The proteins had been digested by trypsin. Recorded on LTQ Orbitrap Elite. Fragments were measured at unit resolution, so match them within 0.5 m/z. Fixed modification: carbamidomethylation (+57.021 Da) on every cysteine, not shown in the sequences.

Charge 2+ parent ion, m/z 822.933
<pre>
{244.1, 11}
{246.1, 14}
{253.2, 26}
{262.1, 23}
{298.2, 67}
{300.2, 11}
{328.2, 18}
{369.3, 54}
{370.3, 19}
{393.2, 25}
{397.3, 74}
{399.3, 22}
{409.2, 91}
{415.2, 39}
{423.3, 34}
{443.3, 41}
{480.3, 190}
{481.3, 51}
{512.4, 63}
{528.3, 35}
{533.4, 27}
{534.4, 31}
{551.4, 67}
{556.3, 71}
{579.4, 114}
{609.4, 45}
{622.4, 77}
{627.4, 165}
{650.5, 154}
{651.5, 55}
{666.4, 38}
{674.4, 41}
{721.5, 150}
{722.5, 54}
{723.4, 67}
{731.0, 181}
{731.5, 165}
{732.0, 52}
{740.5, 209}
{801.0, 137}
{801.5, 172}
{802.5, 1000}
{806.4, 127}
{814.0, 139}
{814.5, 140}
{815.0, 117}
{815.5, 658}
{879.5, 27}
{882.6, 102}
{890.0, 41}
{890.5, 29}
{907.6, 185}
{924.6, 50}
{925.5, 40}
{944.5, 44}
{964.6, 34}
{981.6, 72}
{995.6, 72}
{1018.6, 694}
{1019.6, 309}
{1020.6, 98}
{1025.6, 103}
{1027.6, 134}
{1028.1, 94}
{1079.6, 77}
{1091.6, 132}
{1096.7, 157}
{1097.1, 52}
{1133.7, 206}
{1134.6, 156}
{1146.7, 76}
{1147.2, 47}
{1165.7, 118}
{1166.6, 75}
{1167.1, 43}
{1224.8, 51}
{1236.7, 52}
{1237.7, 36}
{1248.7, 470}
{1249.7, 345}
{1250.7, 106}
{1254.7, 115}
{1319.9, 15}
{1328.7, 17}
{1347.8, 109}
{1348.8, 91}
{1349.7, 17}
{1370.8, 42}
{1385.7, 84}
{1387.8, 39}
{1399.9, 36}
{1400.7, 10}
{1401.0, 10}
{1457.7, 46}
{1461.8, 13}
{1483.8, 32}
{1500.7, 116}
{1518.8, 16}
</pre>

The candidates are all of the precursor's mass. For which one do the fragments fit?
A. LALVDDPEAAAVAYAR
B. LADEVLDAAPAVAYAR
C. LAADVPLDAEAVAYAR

Choice A (LALVDDPEAAAVAYAR). Count the b and y ions that match: 21 for A, 12 for B and 10 for C.

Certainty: almost certain, 99%
Fragment ions: 298.2 is b3, 369.3 is a4, 397.3 is b4, 409.2 is y3, 480.3 is y4, 481.3 is y4 isotope, 512.4 is b5, 579.4 is y5, 609.4 is b6-H2O, 627.4 is b6, 650.5 is y6, 651.5 is y6 isotope, 674.4 is y13++, 721.5 is y7, 722.5 is y7 isotope, 731.0 is y14++, 814.0 is precursor-H2O++, 924.6 is b9, 995.6 is b10, 1018.6 is y10, 1019.6 is y10 isotope, 1133.7 is y11, 1134.6 is y11 isotope, 1165.7 is b12, 1166.6 is b12 isotope, 1236.7 is b13, 1237.7 is b13 isotope, 1248.7 is y12, 1249.7 is y12 isotope, 1347.8 is y13, 1348.8 is y13 isotope, 1399.9 is b14, 1400.7 is b14 isotope